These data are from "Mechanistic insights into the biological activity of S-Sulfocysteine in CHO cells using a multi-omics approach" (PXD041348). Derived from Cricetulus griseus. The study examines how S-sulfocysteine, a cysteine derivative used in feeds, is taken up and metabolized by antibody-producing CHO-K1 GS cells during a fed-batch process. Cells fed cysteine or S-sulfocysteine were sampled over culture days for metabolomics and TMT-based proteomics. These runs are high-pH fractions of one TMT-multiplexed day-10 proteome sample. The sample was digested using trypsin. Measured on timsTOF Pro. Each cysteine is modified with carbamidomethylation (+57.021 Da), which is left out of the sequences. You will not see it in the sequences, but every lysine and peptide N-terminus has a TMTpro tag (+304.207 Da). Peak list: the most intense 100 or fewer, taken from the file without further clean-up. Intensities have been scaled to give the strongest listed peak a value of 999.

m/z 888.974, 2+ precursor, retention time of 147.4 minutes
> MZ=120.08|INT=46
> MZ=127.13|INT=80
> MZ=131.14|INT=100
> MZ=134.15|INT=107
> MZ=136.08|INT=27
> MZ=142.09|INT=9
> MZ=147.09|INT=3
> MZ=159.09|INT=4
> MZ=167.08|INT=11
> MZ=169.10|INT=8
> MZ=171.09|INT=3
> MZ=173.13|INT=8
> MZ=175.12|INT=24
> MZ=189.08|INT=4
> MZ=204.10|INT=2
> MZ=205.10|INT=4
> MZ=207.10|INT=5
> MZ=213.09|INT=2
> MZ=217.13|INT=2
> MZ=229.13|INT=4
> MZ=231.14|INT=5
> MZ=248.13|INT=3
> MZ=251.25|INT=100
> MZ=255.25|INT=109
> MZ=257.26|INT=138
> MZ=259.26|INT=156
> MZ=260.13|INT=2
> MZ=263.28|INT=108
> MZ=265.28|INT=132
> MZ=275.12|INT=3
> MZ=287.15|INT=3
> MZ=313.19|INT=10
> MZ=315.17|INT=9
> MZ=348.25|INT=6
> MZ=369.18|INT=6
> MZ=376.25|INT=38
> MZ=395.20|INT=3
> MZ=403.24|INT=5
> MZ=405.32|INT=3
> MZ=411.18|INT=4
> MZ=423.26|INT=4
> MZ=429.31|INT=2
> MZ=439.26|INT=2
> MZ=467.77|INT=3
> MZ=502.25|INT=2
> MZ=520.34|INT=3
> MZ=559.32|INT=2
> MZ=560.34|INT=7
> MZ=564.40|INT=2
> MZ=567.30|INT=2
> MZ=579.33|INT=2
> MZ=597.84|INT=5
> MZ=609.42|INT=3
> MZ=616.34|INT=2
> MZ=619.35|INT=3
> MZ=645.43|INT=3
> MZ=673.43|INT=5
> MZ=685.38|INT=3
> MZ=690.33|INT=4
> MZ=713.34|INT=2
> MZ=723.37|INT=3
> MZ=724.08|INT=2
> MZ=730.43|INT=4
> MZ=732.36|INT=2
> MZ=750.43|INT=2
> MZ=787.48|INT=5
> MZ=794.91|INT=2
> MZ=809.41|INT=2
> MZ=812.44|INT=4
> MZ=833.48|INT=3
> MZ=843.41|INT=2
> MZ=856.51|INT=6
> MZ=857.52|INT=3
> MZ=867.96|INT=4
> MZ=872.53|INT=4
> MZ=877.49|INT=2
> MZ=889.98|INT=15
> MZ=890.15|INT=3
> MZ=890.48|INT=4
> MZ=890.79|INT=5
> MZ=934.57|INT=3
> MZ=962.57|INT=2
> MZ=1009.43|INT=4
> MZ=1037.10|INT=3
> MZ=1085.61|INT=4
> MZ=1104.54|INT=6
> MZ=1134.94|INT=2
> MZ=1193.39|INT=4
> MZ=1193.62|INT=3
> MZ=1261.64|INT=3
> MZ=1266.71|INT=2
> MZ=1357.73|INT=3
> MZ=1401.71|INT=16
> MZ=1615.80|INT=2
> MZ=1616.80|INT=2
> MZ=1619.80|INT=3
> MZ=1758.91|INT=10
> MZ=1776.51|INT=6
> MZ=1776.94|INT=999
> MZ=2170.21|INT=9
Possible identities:
1. APSLGGFMGAYFVR (60%)
Observed mass: 1775.933 Da
Peak annotations: 1776.94 (precursor); 134.15 (reporter ion); 131.14 (reporter ion); 127.13 (reporter ion); 120.08 (imm F); 376.25 (b1); 136.08 (imm Y); 175.12 (y1); 1401.71 (y13); 560.34 (b3); 348.25 (a1); 1104.54 (y10); 673.43 (b4); 730.43 (b5); 1193.62 (b10); 645.43 (a4); 843.41 (y7); 567.30 (y4-NH3)